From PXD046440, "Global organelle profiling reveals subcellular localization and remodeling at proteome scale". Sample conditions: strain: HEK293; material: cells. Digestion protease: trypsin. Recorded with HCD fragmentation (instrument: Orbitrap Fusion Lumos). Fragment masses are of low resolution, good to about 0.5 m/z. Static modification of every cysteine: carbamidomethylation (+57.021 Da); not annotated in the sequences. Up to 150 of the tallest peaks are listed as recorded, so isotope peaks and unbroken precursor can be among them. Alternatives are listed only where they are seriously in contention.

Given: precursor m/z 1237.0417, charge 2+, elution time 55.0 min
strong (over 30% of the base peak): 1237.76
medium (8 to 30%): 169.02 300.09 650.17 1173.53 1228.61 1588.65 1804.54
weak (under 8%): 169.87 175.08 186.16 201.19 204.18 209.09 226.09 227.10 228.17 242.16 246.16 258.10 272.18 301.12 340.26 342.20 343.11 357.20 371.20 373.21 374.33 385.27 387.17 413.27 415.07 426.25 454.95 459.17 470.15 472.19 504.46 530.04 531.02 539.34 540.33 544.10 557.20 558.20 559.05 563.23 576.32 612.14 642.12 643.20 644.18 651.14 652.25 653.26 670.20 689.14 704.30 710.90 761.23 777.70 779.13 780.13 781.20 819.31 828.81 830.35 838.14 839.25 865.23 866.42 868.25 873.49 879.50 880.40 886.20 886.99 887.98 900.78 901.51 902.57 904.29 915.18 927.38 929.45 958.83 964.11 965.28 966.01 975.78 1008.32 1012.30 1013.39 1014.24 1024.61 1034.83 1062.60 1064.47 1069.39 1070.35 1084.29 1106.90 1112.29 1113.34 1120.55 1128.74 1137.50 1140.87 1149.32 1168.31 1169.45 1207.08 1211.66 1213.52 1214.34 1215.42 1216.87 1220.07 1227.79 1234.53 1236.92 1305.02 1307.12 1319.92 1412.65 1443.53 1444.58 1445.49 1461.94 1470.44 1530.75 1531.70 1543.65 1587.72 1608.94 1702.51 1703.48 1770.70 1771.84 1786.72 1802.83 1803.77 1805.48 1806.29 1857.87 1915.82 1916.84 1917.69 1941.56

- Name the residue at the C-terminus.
  Lysine (K)

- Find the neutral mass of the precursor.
  2472.069 Da, found by subtracting 1.00728 from the m/z and multiplying the difference by 2.

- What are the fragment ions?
  y5 563.23
y6 +S 650.17
y7 +E 779.13
y8 +W 965.28
y9 +F 1112.29
y10 +T 1213.52
y12 +TE 1443.53
y13 +S 1530.75
y14 +G 1587.72
y15 +D 1702.51
y16 +T 1803.77
y16^2 902.57
y17 +L 1916.84
y17^2 958.83
b2 +PA 169.02
b3 +M 300.09
b4 +I 413.27
b5 +G 470.15
b6 +S 557.20
b7 +L 670.20
b9 +TD 886.20
y3-18 373.21
y7-18 761.23
y16-17 1786.72
b6-18 539.34
b7-18 652.25
b9-18 868.25
b11-18 1012.30
b12-18 1113.34
a3 272.18
a4 385.27
y6 13C 651.14
b7-18 13C 653.26
y7 13C 780.13
y12 13C 1444.58
y17 13C 1917.69

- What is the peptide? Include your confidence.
  PAMIGSLTDGSTETFWESGDEDK
Chance of being right: 99%

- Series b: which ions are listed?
  b2, b3, b4, b5, b6, b7 and b9.